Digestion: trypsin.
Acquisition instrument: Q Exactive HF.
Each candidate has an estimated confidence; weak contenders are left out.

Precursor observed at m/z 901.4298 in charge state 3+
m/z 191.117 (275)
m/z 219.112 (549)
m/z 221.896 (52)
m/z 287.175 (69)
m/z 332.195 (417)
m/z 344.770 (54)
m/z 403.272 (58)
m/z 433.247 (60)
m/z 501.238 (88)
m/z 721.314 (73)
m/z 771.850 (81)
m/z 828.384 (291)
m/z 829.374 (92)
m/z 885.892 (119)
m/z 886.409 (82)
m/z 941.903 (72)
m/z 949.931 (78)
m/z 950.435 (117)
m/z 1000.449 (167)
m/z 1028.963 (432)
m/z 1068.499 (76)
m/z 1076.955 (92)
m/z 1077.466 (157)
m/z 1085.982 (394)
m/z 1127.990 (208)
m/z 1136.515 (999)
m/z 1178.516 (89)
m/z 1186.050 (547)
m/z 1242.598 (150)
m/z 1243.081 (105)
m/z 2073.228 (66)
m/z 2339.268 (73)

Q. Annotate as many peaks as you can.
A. 721.314 y11++; 771.850 y12++; 828.384 y13++; 885.892 y14++; 949.931 y15++; 1000.449 y16++; 1028.963 y17++; 1085.982 y18++; 1136.515 y19++; 1186.050 y20++; 1242.598 y21++; 219.112 b2+; 332.195 b3+; 1077.466 y18-NH3++; 1127.990 y19-NH3++; 191.117 a2+; 950.435 y15++ iso1

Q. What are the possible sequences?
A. AFIVTNGTQDLTEEDVTRFC(+57.02)TER 99%

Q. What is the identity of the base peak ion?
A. What appears at m/z 1136.515 is y19++, namely the last 19 residues (TNGTQDLTEEDVTRFCTER), charge 2+.

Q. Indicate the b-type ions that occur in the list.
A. b2 and b3.

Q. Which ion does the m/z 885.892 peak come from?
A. Peak at m/z 885.892, assigned y14++: the last 14 residues (DLTEEDVTRFCTER), charge 2+.